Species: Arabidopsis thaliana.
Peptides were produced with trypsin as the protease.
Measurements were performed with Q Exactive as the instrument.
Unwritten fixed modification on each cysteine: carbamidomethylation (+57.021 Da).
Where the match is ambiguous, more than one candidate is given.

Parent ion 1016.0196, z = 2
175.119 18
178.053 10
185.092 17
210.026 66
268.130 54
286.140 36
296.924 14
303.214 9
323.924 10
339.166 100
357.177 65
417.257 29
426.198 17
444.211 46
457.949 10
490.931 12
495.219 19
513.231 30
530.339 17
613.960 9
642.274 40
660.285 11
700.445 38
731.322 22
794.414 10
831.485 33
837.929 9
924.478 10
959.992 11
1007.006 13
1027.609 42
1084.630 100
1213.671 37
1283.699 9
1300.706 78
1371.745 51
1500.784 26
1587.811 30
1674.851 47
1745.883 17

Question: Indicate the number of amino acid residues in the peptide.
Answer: 20 residues long.

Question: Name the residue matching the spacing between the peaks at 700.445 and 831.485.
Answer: Subtraction gives 131.040, which matches the residue mass of methionine (M) (131.040).

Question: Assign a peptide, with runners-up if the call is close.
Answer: (+42.01)-AATASSEASEGPVMGLINKR
Probability correct: 90%

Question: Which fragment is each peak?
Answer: 175.119: y_1, 303.214: y_2, 417.257: y_3, 530.339: y_4, 700.445: y_6, 831.485: y_7, 1027.609: y_9, 1084.630: y_10, 1213.671: y_11, 1300.706: y_12, 1371.745: y_13, 1500.784: y_14, 1587.811: y_15, 794.414: y_15²⁺, 1674.851: y_16, 837.929: y_16²⁺, 1745.883: y_17, 185.092: b_2, 286.140: b_3, 357.177: b_4, 444.211: b_5, 660.285: b_7, 731.322: b_8, 268.130: b_3-H2O, 339.166: b_4-H2O, 426.198: b_5-H2O, 513.231: b_6-H2O, 642.274: b_7-H2O, 1007.006: parent-H2O²⁺